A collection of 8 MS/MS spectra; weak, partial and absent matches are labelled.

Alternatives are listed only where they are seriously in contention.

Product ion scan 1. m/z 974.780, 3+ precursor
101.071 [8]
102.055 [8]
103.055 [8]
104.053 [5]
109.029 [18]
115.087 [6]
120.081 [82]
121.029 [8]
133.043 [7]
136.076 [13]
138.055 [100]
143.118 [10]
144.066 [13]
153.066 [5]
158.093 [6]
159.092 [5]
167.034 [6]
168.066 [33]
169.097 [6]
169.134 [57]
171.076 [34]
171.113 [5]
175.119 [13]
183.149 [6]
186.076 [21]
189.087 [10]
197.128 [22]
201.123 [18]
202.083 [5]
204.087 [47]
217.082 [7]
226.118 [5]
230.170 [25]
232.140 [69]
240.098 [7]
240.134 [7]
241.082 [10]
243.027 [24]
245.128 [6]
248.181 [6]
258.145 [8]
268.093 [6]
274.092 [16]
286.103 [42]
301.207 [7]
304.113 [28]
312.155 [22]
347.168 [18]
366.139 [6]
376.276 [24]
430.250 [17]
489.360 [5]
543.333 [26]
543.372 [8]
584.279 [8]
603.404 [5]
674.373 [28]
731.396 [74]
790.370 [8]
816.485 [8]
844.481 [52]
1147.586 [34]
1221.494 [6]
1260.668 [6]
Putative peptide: [TMT6plex]-AELMGISTDIFPVDNSDTS[Phospho]SSVDGR
P(correct): 35%
Other possibilities: [TMT6plex]-AELMGISTDIFPVDNSDT[Phospho]SSSVDGR [25%]; [TMT6plex]-AELMGISTDIFPVDNSDTSS[Phospho]SVDGR [20%]; [TMT6plex]-AELMGISTDIFPVDNSDTSSS[Phospho]VDGR [10%]
The peaks do not settle the modification site.
Fragment annotation (top candidate):
101.071 [8] ?
102.055 [8] immonium E
103.055 [8] ?
104.053 [5] immonium M
109.029 [18] ?
115.087 [6] ?
120.081 [82] immonium F
121.029 [8] ?
133.043 [7] ?
136.076 [13] ?
138.055 [100] ?
143.118 [10] ?
144.066 [13] ?
153.066 [5] ?
158.093 [6] y1-NH3
159.092 [5] ?
167.034 [6] ?
168.066 [33] ?
169.097 [6] ?
169.134 [57] ?
171.076 [34] ?
171.113 [5] ?
175.119 [13] y1
183.149 [6] ?
186.076 [21] ?
189.087 [10] ?
197.128 [22] ?
201.123 [18] ?
202.083 [5] ?
204.087 [47] ?
217.082 [7] ?
226.118 [5] ?
230.170 [25] tag ion
232.140 [69] y2
240.098 [7] ?
240.134 [7] internal GIS-H2O
241.082 [10] ?
243.027 [24] ?
245.128 [6] ?
248.181 [6] ?
258.145 [8] internal GIS
268.093 [6] ?
274.092 [16] ?
286.103 [42] internal STD-H2O
301.207 [7] b1
304.113 [28] internal STD
312.155 [22] internal PVD
347.168 [18] y3
366.139 [6] ?
376.276 [24] ?
430.250 [17] b2
489.360 [5] ?
543.333 [26] b3
543.372 [8] ?
584.279 [8] ?
603.404 [5] ?
674.373 [28] b4
731.396 [74] b5
790.370 [8] y8-H3PO4
816.485 [8] a6
844.481 [52] b6
1147.586 [34] b9
1221.494 [6] y12-H3PO4
1260.668 [6] b10

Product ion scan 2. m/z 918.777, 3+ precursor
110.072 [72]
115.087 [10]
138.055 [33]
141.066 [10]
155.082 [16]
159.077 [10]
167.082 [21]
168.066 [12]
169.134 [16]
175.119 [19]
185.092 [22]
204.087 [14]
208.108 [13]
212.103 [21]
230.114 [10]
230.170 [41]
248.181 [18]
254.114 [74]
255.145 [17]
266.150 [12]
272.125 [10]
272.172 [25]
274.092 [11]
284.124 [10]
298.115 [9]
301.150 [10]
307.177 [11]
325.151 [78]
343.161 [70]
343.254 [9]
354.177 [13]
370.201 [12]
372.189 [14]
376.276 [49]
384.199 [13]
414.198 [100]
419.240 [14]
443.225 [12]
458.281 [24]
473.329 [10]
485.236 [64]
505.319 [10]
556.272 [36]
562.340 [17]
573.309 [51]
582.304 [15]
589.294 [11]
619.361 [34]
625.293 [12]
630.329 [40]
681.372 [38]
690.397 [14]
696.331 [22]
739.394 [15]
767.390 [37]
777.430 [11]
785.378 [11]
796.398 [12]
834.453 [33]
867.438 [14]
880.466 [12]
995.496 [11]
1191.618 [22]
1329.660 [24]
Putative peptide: unknown

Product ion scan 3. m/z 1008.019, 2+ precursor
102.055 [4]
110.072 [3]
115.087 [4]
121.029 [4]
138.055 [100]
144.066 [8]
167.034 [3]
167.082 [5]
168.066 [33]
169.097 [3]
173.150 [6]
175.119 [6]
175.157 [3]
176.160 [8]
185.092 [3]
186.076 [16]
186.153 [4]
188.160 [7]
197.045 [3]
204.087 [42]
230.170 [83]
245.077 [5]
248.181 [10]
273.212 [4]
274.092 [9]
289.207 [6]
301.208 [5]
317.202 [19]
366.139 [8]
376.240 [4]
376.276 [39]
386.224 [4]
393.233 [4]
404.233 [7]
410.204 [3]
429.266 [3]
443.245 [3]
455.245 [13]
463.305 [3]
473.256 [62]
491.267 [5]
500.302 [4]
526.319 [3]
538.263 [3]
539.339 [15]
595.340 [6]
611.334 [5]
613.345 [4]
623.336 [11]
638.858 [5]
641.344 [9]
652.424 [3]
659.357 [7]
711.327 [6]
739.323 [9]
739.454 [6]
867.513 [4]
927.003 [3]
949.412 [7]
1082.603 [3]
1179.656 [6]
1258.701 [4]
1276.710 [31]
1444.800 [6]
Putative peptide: [TMT6plex]-SSS[Phospho]PAPPSQQSLYK[TMT6plex]
P(correct): 98%
Fragment annotation:
102.055 [4] ?
110.072 [3] ?
115.087 [4] ?
121.029 [4] ?
138.055 [100] ?
144.066 [8] ?
167.034 [3] ?
167.082 [5] ?
168.066 [33] ?
169.097 [3] ?
173.150 [6] ?
175.119 [6] ?
175.157 [3] ?
176.160 [8] ?
185.092 [3] ?
186.076 [16] ?
186.153 [4] ?
188.160 [7] ?
197.045 [3] ?
204.087 [42] ?
230.170 [83] tag ion
245.077 [5] ?
248.181 [10] ?
273.212 [4] ?
274.092 [9] ?
289.207 [6] a1
301.208 [5] ?
317.202 [19] b1
366.139 [8] ?
376.240 [4] a2
376.276 [39] y1
386.224 [4] b2-H2O
393.233 [4] ?
404.233 [7] b2
410.204 [3] internal PPSQ
429.266 [3] ?
443.245 [3] ?
455.245 [13] ?
463.305 [3] ?
473.256 [62] b3-H3PO4
491.267 [5] ?
500.302 [4] ?
526.319 [3] ?
538.263 [3] internal PPSQQ
539.339 [15] y2
595.340 [6] ?
611.334 [5] ?
613.345 [4] ?
623.336 [11] ?
638.858 [5] y9++
641.344 [9] b5-H3PO4
652.424 [3] y3
659.357 [7] ?
711.327 [6] a5
739.323 [9] b5
739.454 [6] y4
867.513 [4] y5
927.003 [3] ?
949.412 [7] ?
1082.603 [3] y7
1179.656 [6] y8
1258.701 [4] y9-H2O
1276.710 [31] y9
1444.800 [6] y11

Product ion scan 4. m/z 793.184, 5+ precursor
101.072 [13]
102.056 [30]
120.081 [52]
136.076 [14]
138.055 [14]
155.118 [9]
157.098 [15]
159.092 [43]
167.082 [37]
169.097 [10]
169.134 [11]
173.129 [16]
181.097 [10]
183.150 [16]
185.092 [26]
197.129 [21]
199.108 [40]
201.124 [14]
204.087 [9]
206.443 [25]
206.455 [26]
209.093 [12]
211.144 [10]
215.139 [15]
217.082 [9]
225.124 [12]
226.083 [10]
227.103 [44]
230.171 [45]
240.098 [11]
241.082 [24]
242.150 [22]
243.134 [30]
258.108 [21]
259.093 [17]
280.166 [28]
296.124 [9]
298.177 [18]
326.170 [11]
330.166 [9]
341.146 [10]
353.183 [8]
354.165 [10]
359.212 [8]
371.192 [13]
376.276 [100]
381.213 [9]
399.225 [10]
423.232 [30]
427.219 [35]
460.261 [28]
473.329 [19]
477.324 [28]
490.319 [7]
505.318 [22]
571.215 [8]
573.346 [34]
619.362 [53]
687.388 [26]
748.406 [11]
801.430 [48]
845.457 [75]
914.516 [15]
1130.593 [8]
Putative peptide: unknown

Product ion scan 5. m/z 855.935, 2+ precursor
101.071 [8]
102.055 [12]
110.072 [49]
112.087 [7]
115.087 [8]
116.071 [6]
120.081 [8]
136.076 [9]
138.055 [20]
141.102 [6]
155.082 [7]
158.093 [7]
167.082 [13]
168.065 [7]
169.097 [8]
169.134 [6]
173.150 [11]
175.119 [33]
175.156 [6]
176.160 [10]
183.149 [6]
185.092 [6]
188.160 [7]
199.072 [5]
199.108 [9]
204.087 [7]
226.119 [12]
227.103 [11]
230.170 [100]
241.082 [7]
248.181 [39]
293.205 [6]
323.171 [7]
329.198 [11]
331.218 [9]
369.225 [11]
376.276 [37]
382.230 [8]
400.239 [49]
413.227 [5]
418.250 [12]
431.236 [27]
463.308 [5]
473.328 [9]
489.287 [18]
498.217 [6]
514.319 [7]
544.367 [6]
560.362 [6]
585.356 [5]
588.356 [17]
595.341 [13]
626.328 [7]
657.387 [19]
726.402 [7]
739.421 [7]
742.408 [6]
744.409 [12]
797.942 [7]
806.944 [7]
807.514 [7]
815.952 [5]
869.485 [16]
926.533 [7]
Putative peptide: [TMT6plex]-TSAVSS[Phospho]PLLDQQR
P(correct): 60%
Other possibilities: [TMT6plex]-TSAVS[Phospho]SPLLDQQR [40%]
The peaks do not settle the modification site.
Fragment annotation (top candidate):
101.071 [8] immonium Q
102.055 [12] ?
110.072 [49] ?
112.087 [7] immonium R-NH3
115.087 [8] ?
116.071 [6] ?
120.081 [8] ?
136.076 [9] ?
138.055 [20] ?
141.102 [6] ?
155.082 [7] ?
158.093 [7] y1-NH3
167.082 [13] ?
168.065 [7] ?
169.097 [8] ?
169.134 [6] ?
173.150 [11] ?
175.119 [33] y1
175.156 [6] ?
176.160 [10] ?
183.149 [6] ?
185.092 [6] ?
188.160 [7] ?
199.072 [5] ?
199.108 [9] ?
204.087 [7] ?
226.119 [12] ?
227.103 [11] ?
230.170 [100] tag ion
241.082 [7] ?
248.181 [39] ?
293.205 [6] ?
323.171 [7] ?
329.198 [11] ?
331.218 [9] b1
369.225 [11] ?
376.276 [37] ?
382.230 [8] ?
400.239 [49] b2-H2O
413.227 [5] y3-H2O
418.250 [12] b2
431.236 [27] y3
463.308 [5] ?
473.328 [9] ?
489.287 [18] b3
498.217 [6] ?
514.319 [7] ?
544.367 [6] ?
560.362 [6] a4
585.356 [5] ?
588.356 [17] b4
595.341 [13] ?
626.328 [7] ?
657.387 [19] ?
726.402 [7] ?
739.421 [7] ?
742.408 [6] ?
744.409 [12] b6-H3PO4
797.942 [7] ?
806.944 [7] precursor-H3PO4++
807.514 [7] ?
815.952 [5] ?
869.485 [16] y7
926.533 [7] ?

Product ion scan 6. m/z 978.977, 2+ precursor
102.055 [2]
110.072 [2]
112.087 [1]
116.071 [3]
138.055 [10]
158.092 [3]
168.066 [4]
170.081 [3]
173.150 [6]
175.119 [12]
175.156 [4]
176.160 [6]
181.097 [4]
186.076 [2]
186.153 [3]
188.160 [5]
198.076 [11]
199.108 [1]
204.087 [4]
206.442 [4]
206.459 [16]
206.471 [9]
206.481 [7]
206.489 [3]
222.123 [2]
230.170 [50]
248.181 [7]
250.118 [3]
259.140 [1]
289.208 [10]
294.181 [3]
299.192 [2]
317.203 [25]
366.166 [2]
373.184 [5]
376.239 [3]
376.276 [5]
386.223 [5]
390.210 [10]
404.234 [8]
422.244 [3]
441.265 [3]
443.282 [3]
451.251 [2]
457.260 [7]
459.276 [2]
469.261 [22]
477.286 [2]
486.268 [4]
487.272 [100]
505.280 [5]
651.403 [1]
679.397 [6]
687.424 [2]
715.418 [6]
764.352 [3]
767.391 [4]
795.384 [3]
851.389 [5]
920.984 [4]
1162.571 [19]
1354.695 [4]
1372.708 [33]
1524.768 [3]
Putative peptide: [TMT6plex]-SST[Phospho]PLPTISSSAENTR
P(correct): 90%
Other possibilities: [TMT6plex]-SSTPLPT[Phospho]ISSSAENTR [5%]
The peaks do not settle the modification site.
Fragment annotation (top candidate):
102.055 [2] immonium E
110.072 [2] ?
112.087 [1] immonium R-NH3
116.071 [3] ?
138.055 [10] ?
158.092 [3] y1-NH3
168.066 [4] ?
170.081 [3] ?
173.150 [6] ?
175.119 [12] y1
175.156 [4] ?
176.160 [6] ?
181.097 [4] internal PT-H2O
186.076 [2] ?
186.153 [3] ?
188.160 [5] ?
198.076 [11] ?
199.108 [1] internal PT
204.087 [4] ?
206.442 [4] ?
206.459 [16] ?
206.471 [9] ?
206.481 [7] ?
206.489 [3] ?
222.123 [2] ?
230.170 [50] tag ion
248.181 [7] ?
250.118 [3] ?
259.140 [1] y2-NH3
289.208 [10] a1
294.181 [3] ?
299.192 [2] ?
317.203 [25] b1
366.166 [2] ?
373.184 [5] y3-NH3
376.239 [3] a2
376.276 [5] ?
386.223 [5] b2-H2O
390.210 [10] y3
404.234 [8] b2
422.244 [3] ?
441.265 [3] ?
443.282 [3] ?
451.251 [2] ?
457.260 [7] ?
459.276 [2] ?
469.261 [22] ?
477.286 [2] ?
486.268 [4] ?
487.272 [100] b3-H3PO4
505.280 [5] ?
651.403 [1] ?
679.397 [6] ?
687.424 [2] ?
715.418 [6] ?
764.352 [3] y7
767.391 [4] a5
795.384 [3] b5
851.389 [5] y8
920.984 [4] ?
1162.571 [19] y11
1354.695 [4] y13-H2O
1372.708 [33] y13
1524.768 [3] ?

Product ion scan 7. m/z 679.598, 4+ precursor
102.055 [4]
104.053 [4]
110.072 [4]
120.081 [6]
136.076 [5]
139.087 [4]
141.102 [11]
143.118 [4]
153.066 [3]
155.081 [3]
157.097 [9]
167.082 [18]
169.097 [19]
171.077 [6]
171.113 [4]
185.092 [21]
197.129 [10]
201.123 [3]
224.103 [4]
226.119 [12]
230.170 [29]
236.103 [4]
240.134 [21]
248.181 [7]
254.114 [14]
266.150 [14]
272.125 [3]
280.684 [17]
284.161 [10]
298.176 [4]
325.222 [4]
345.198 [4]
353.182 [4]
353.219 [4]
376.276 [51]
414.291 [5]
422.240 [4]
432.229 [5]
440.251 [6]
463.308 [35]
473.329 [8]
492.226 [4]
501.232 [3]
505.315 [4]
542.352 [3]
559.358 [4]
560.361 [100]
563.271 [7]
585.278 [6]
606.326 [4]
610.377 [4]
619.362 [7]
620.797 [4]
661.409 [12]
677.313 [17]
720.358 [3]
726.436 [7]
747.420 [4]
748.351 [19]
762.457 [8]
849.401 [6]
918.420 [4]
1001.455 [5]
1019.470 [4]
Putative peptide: not identified

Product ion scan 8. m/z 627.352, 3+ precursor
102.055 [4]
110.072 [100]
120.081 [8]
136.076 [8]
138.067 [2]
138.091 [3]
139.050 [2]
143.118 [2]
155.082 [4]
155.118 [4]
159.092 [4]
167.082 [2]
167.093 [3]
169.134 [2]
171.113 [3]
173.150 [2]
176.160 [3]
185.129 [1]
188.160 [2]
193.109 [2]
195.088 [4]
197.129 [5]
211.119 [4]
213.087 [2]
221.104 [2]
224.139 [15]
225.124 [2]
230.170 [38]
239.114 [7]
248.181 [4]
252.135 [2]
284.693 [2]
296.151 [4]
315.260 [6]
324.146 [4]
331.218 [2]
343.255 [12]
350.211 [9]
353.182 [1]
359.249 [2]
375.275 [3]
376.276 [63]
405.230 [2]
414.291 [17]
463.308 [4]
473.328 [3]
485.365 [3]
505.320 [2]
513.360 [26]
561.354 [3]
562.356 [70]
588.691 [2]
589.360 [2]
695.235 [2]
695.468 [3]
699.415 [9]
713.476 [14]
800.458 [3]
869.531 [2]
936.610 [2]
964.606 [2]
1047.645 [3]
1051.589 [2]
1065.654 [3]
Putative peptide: [TMT6plex]-LAVLSSS[Phospho]LTHWK[TMT6plex]
P(correct): 65%
Other possibilities: [TMT6plex]-LAVLSS[Phospho]SLTHWK[TMT6plex] [25%]; [TMT6plex]-LAVLS[Phospho]SSLTHWK[TMT6plex] [10%]
The peaks do not settle the modification site.
Fragment annotation (top candidate):
102.055 [4] ?
110.072 [100] immonium H
120.081 [8] ?
136.076 [8] ?
138.067 [2] ?
138.091 [3] ?
139.050 [2] ?
143.118 [2] internal AV-CO
155.082 [4] ?
155.118 [4] ?
159.092 [4] immonium W
167.082 [2] ?
167.093 [3] ?
169.134 [2] ?
171.113 [3] internal AV
173.150 [2] ?
176.160 [3] ?
185.129 [1] ?
188.160 [2] ?
193.109 [2] ?
195.088 [4] ?
197.129 [5] ?
211.119 [4] internal TH-CO
213.087 [2] ?
221.104 [2] internal TH-H2O
224.139 [15] ?
225.124 [2] ?
230.170 [38] tag ion
239.114 [7] internal TH
248.181 [4] ?
252.135 [2] ?
284.693 [2] ?
296.151 [4] internal HW-CO
315.260 [6] a1
324.146 [4] internal HW
331.218 [2] ?
343.255 [12] b1
350.211 [9] y3++
353.182 [1] ?
359.249 [2] y1-NH3
375.275 [3] ?
376.276 [63] y1
405.230 [2] ?
414.291 [17] b2
463.308 [4] ?
473.328 [3] ?
485.365 [3] a3
505.320 [2] ?
513.360 [26] b3
561.354 [3] ?
562.356 [70] y2
588.691 [2] ?
589.360 [2] ?
695.235 [2] ?
695.468 [3] b5-H2O
699.415 [9] y3
713.476 [14] b5
800.458 [3] y4
869.531 [2] b7-H3PO4
936.610 [2] ?
964.606 [2] ?
1047.645 [3] ?
1051.589 [2] ?
1065.654 [3] ?

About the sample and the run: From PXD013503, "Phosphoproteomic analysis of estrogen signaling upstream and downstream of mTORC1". Taxon: Homo sapiens. Cells digested with trypsin, TMT-labelled, phosphopeptide-enriched and fractionated; LC-MS/MS on a Q Exactive. The spectra were recorded on Q Exactive.